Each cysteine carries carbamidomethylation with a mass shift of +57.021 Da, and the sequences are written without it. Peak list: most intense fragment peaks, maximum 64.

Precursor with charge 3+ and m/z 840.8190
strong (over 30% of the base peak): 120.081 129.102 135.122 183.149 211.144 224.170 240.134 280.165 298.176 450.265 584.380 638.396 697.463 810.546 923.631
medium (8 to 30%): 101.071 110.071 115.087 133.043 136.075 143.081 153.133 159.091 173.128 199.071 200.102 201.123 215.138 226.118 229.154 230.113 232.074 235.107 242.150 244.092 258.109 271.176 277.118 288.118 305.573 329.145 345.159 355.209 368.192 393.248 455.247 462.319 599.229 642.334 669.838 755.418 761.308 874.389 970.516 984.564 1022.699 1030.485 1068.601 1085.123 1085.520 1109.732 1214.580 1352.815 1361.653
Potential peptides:
* AAPLSLCALTAVDQSVLLLK[Label:13C(6)]PEAK[Label:13C(6)]	0.99
Modified residues: a heavy SILAC label on K20 and a heavy SILAC label on K24 | Molecular formula: C100[13C]12H194N28O34S | Monoisotopic mass: 2519.4436 Da | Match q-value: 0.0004 | Protein: Pregnancy zone protein (Pzp, Q61838) | Residues: 588-611 | Species: Mus musculus | Observed mass: 2519.435 Da | Residues whose order the peaks leave open: L4-L6, C7-V12, D13-Q14, P21-E22
Labelled peaks: imm. Q = 101.071, a2 = 115.087, imm. C(cam) = 133.043, y1-H2O = 135.122, b2 = 143.081, y1 = 153.133, y2 = 224.170, b3 = 240.134, int(PLS-H2O) = 280.165, int(PLS) = 298.176, int(LCA) = 345.159, y4 = 450.265, y8++ = 462.319, y5 = 584.380, y6 = 697.463, y7 = 810.546, y8 = 923.631, y18++ = 984.564, y9 = 1022.699, y10 = 1109.732, y12 = 1352.815

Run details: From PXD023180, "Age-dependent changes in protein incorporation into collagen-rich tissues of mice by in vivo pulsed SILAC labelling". The sample analysed here came from Mus musculus. The sample: treatment: pulsed SILAC heavy lysine diet. Digestion was done with trypsin. The technique used to fragment the peptides was HCD.